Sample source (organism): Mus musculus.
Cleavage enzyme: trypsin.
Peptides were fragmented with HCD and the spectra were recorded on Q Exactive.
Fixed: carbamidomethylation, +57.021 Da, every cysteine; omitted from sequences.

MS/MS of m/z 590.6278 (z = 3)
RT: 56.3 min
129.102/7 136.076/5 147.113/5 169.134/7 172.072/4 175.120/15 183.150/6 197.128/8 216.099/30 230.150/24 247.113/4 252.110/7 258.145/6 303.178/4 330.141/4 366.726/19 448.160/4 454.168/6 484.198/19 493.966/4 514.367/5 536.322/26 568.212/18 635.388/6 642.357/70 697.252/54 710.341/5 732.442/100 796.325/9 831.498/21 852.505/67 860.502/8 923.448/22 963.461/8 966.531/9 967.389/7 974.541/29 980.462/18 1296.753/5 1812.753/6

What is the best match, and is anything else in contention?
HNSDNEVNGAPVYVVR, probability 99%

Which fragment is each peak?
732.44: y6 | 697.25: b6 | 974.54: y9 | 536.32: y4 | 484.20: b9 2+ | 366.73: y6 2+ | 568.21: b5 | 175.12: y1 | 796.33: b7 | 860.50: y8 | 197.13: internal PV | 967.39: b9 | 252.11: b2 | 169.13: internal PV-CO | 454.17: b4 | 635.39: y5 | 136.08: imm Y | 172.07: internal NG

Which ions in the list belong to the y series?
y1, y4, y5, y6, y8 and y9.